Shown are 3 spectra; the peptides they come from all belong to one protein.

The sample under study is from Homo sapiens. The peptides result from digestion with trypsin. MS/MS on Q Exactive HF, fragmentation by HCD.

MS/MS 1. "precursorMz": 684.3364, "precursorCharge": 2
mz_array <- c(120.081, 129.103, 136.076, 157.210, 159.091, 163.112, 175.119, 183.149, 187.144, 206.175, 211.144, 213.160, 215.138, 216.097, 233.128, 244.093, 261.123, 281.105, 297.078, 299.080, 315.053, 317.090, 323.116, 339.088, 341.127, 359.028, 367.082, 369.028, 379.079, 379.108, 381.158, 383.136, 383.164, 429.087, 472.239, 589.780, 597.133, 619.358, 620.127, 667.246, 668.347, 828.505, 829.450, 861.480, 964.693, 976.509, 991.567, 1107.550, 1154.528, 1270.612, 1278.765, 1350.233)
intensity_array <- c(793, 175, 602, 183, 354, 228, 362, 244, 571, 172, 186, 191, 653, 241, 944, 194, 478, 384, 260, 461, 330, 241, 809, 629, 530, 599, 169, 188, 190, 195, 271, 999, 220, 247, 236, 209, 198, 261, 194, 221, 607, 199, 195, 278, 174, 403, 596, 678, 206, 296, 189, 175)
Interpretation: PYMDEIVTLMR (99%)
Interpreted peaks: y1 (175.119); y5 (619.358); y7 (861.480); y8 (976.509); y9 (1107.550); y10 (1270.612); b2 (261.123); a2 (233.128); immonium Y (136.076)

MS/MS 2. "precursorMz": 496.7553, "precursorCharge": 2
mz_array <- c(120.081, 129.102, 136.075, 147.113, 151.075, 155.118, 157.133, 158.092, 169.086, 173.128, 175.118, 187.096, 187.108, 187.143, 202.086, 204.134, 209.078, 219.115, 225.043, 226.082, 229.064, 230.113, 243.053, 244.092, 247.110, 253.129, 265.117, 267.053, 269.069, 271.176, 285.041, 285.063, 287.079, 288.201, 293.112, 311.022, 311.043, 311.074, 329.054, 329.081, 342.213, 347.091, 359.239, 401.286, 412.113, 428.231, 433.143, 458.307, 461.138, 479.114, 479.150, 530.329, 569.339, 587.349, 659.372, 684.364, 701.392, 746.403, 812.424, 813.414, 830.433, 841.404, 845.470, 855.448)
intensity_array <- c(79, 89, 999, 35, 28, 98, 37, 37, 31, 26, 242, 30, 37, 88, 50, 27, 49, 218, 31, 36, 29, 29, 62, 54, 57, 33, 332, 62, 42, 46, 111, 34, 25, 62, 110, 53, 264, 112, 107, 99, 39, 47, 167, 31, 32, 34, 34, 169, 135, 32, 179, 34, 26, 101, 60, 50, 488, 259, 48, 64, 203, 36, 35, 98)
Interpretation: M[Oxidation]VSEELIR (99%)
Interpreted peaks: y1 (175.118); y2 (288.201); y3 (401.286); y4 (530.329); y5 (659.372); y6 (746.403); y7 (845.470); b2 (247.110); y1-NH3 (158.092); y2-NH3 (271.176); a2 (219.115)

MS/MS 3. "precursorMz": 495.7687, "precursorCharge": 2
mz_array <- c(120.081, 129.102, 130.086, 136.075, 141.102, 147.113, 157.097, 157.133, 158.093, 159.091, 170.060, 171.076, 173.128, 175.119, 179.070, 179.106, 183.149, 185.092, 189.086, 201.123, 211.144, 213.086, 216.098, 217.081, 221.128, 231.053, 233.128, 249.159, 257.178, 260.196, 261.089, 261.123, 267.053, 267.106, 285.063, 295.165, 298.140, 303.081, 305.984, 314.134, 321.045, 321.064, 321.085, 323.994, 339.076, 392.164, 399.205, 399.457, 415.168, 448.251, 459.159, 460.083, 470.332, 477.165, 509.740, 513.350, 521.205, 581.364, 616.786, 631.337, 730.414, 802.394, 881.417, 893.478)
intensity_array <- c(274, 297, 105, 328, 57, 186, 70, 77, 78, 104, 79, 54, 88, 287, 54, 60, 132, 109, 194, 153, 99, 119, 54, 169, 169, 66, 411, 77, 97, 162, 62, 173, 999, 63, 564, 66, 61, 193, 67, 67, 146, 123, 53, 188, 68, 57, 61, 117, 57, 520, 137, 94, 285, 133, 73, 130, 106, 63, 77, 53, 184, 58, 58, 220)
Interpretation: PYMEPILK (99%)
Interpreted peaks: y1 (147.113); y2 (260.196); y4 (470.332); y6 (730.414); y7 (893.478); b2 (261.123); b3 (392.164); b4 (521.205); y1-H2O (129.102); y1-NH3 (130.086); y5-H2O (581.364); a2 (233.128); immonium Y (136.075)

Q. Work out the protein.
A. Serine/threonine-protein kinase mTOR (MTOR, P42345).